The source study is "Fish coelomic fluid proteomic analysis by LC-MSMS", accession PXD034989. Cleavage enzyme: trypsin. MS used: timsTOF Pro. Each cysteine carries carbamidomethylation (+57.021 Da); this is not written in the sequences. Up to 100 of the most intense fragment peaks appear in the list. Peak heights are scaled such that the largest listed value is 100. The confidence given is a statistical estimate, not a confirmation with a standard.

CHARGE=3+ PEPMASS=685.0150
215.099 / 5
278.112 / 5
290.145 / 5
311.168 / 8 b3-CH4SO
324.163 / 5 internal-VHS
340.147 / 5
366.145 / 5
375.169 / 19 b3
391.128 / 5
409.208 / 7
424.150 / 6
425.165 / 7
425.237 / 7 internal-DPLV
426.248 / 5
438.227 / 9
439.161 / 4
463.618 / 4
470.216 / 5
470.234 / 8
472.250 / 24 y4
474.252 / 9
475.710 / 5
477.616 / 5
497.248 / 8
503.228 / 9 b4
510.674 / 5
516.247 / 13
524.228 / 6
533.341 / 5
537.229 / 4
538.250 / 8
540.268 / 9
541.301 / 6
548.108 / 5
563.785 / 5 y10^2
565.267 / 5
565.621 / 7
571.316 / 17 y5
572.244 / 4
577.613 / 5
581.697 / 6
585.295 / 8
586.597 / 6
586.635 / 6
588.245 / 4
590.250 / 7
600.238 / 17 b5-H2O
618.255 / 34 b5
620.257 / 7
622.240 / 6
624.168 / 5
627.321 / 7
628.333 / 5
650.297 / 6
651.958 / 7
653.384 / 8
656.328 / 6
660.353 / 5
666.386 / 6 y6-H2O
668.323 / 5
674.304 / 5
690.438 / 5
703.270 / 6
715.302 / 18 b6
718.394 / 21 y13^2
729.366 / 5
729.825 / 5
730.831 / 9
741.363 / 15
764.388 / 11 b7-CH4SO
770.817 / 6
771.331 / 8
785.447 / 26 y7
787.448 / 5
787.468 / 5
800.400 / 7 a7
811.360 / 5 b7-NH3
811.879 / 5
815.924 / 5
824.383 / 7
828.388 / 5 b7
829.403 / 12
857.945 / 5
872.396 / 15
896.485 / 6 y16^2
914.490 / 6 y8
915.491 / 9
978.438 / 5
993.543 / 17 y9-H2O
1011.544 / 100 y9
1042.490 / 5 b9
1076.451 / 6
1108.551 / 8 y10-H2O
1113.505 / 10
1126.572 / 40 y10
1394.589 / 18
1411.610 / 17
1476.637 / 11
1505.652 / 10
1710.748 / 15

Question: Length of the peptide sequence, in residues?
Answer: Residue count: 18.

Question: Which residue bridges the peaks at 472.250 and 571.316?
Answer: They sit 99.066 apart, and that matches valine (V) (residue mass 99.068).

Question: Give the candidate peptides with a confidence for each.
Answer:
1. M[+15.9949]NLQDPLVDPETIVHSTK: very high, 99%